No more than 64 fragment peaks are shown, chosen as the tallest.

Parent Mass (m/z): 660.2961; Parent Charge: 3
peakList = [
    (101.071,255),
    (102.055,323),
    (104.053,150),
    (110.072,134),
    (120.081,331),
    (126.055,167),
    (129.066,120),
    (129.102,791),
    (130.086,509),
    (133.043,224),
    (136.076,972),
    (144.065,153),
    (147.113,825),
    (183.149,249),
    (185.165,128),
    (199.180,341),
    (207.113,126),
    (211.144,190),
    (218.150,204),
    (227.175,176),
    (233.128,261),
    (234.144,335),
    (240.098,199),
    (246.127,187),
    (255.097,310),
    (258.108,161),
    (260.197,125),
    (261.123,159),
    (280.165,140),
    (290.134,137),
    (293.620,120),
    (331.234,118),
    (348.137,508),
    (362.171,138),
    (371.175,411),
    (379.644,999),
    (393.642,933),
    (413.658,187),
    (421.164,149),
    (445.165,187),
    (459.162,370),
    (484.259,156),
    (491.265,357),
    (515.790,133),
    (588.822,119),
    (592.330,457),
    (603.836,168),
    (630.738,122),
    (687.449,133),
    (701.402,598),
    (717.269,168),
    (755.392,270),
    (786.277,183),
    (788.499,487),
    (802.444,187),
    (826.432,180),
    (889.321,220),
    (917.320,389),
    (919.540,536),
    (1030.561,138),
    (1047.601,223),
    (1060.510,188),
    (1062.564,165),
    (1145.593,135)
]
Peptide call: [Carbamidomethyl]-DHRC[Carbamidomethyl]C[Carbamidomethyl]MPYTPIC[Carbamidomethyl]IAK (confidence 35%); alternatively DH[Carbamidomethyl]RC[Carbamidomethyl]C[Carbamidomethyl]MPYTPIC[Carbamidomethyl]IAK (confidence 30%); alternatively D[Carbamidomethyl]HRC[Carbamidomethyl]C[Carbamidomethyl]MPYTPIC[Carbamidomethyl]IAK (confidence 5%)
Too few site-determining ions to place the modification firmly.
Observed mass: 1977.866 Da
Peak labels, assuming the first: y1 147.11 | y2 218.15 | y3 331.23 | y4 491.27 | y6 701.40 | y7 802.44 | y9 1062.56 | b5 786.28 | b5(2+) 393.64 | b6 917.32 | b6(2+) 459.16 | y1-18 129.10 | y1-17 130.09 | b9-18(2+) 630.74 | a6 889.32 | int. PYT 362.17 | int. PIC[Carbamidomethyl] 371.18 | int. PIC[Carbamidomethyl]I 484.26 | M immonium 104.05 | H immonium 110.07 | C(cam) immonium 133.04 | Y immonium 136.08

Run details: Sample from Mus musculus. Experimental condition: fraction: SAX fraction pH 11. The digestion used trypsin. Acquired with HCD fragmentation.